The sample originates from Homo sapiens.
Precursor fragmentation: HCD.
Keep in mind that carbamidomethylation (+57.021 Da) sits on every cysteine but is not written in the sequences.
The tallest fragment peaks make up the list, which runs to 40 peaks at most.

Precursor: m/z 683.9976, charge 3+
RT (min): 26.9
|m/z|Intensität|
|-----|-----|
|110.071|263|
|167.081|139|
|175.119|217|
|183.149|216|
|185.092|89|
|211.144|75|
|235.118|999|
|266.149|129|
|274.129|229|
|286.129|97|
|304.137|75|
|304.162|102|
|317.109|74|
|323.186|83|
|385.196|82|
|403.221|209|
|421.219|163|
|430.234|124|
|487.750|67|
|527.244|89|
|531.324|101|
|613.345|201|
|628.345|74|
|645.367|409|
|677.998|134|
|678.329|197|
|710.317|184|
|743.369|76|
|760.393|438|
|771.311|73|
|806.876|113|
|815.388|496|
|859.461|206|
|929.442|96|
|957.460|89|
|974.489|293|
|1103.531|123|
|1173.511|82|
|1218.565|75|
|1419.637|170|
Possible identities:
1. HPSVPISNDEDVDNKVER (99%)
Modified residues: none
Formula: C85H136N26O33
Mass error: -2.6 ppm
Share of listed intensity explained: 89%
From protein: Serine--tRNA ligase, cytoplasmic (SARS1, P49591)
Location: 140-157
Assignments:
110.071  Imm-H
167.081  internal-PS-H2O
175.119  y1
183.149  internal-PI-CO
185.092  internal-PS
211.144  internal-PI
235.118  b2
304.137  b3-H2O
304.162  y2
317.109  internal-SND
323.186  y5++
421.219  b4
430.234  y7++
487.750  y8++
527.244  internal-PISND
531.324  y4
613.345  b6-H2O
628.345  y5-NH3
645.367  y5
677.998  parent-H2O+++
678.329  parent-NH3+++
710.317  y12++
743.369  y6-NH3
760.393  y6
806.876  y14-NH3++
815.388  y14++
859.461  y7
929.442  b9-H2O
957.460  y8-NH3
974.489  y8
1103.531  y9
1173.511  b11-H2O
1218.565  y10
1419.637  y12